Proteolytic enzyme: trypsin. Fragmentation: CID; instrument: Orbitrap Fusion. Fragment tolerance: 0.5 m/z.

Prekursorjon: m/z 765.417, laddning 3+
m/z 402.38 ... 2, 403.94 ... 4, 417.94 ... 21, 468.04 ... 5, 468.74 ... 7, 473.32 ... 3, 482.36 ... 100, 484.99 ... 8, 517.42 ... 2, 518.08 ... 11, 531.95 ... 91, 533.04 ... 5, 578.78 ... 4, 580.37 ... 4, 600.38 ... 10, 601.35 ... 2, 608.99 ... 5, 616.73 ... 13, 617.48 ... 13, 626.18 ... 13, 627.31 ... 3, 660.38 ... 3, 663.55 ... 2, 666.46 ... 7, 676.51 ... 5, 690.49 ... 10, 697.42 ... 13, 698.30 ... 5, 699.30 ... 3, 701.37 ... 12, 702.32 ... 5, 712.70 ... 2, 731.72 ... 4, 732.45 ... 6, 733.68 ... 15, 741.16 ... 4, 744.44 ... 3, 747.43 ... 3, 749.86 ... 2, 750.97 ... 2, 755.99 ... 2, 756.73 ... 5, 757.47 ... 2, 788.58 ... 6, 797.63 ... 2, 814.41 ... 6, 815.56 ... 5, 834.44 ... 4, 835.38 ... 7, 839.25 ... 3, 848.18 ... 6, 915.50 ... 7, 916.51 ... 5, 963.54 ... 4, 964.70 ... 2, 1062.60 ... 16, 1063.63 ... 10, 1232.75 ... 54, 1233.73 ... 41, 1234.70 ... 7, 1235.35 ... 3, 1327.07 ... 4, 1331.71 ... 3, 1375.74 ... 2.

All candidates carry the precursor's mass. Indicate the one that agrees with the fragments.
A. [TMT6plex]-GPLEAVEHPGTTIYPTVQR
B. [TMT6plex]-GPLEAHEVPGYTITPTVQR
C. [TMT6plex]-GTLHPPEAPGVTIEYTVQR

Candidate B: [TMT6plex]-GPLEAHEVPGYTITPTVQR. The number of matched b and y ions is 13 for A, 24 for B and 3 for C.

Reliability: high
Assigned peaks: 402.38 (y3), 600.38 (y5), 701.37 (y6), 814.41 (y7), 915.50 (y8), 1232.75 (y11), 616.73 (y11++), 1331.71 (y12), 666.46 (y12++), 697.42 (b5), 834.44 (b6), 417.94 (b6++), 963.54 (b7), 482.36 (b7++), 1062.60 (b8), 531.95 (b8++), 580.37 (b9++), 608.99 (b10++), 690.49 (b11++), 601.35 (y5 isotope), 698.30 (b5 isotope), 702.32 (y6 isotope), 916.51 (y8 isotope), 964.70 (b7 isotope), 1063.63 (b8 isotope), 1233.73 (y11 isotope)